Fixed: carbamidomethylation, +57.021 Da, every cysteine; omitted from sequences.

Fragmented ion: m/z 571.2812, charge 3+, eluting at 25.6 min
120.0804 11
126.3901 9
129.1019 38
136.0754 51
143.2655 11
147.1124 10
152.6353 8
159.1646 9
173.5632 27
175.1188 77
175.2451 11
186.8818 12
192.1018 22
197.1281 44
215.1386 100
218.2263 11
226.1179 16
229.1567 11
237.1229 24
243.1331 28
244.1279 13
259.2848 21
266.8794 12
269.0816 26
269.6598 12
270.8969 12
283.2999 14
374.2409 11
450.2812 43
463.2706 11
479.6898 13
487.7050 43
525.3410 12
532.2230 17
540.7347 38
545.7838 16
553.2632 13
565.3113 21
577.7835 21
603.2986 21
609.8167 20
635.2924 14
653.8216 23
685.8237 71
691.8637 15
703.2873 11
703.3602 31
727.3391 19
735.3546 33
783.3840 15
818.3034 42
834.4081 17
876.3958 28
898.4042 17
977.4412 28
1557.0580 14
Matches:
  EIVTDKQDAM(ox)DFRK - 99%
Chemical formula: C72H118N20O26S | Theoretical neutral mass: 1710.8247 Da | Precursor error: -1.7 ppm | Backbone bonds with an ion: 9 of 13 | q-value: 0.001
Peak annotations: 147.1124 y1 +K; 450.2812 y3 +FR; 565.3113 y4 +D; 783.3840 y6 +AM(ox); 898.4042 y7 +D; 577.7835 y9 2+ +KQ; 635.2924 y10 2+ +D; 685.8237 y11 2+ +T; 735.3546 y12 2+ +V; 243.1331 b2 +EI; 129.1019 y1-H2O; 834.4081 y7-CH4SO; 545.7838 y9-CH4SO 2+; 603.2986 y10-CH4SO 2+; 653.8216 y11-CH4SO 2+; 703.3602 y12-CH4SO 2+; 215.1386 a2; 120.0804 F immonium

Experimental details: Digestion protease: trypsin. Tandem mass spectra were obtained on Orbitrap Fusion.